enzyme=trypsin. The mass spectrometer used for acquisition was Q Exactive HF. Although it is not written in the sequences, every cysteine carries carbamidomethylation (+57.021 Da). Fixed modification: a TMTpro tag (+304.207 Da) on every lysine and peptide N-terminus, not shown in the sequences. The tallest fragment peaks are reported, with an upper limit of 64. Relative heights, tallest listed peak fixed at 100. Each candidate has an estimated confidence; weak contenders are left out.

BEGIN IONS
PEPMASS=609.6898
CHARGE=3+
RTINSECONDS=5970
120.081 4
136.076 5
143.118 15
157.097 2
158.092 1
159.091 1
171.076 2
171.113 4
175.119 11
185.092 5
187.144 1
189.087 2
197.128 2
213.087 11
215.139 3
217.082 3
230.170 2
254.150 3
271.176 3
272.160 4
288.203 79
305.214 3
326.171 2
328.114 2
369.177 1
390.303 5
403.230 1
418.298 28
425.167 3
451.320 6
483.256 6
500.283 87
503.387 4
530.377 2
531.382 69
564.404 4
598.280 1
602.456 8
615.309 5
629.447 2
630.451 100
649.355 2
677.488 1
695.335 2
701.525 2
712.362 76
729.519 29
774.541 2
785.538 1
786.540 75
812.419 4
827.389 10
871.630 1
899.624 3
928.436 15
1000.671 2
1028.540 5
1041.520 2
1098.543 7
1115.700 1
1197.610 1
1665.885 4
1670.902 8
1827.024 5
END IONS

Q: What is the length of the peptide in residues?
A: The peptide is 14 residues long.

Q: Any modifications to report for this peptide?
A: No, nothing to report.

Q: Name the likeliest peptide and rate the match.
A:
  LLVVGITDPDPDIR (0.99)

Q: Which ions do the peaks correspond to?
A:
- internal-GI-28, 143.118
- internal-VG, 157.097
- y1-17, 158.092
- internal-GI, 171.113
- y1, 175.119
- internal-DP-28, 185.092
- internal-IT-28, 187.144
- internal-TD-28, 189.087
- internal-IT-18, 197.128
- internal-DP, 213.087
- internal-IT, 215.139
- internal-TD, 217.082
- internal-GIT-18, 254.150
- y2-17, 271.176
- internal-GIT, 272.160
- y2, 288.203
- intact tag, 305.214
- internal-PDI, 326.171
- internal-DPD, 328.114
- a1, 390.303
- y3, 403.230
- b1, 418.298
- internal-DPDP, 425.167
- y4-17, 483.256
- y4, 500.283
- a2, 503.387
- b2, 531.382
- y5-17, 598.280
- a3, 602.456
- y5, 615.309
- b3, 630.451
- y6-17, 695.335
- a4, 701.525
- y6, 712.362
- b4, 729.519
- b5, 786.540
- y7, 827.389
- a6, 871.630
- b6, 899.624
- y8, 928.436
- b7, 1000.671
- y9, 1041.520
- y10, 1098.543
- b8, 1115.700
- y11, 1197.610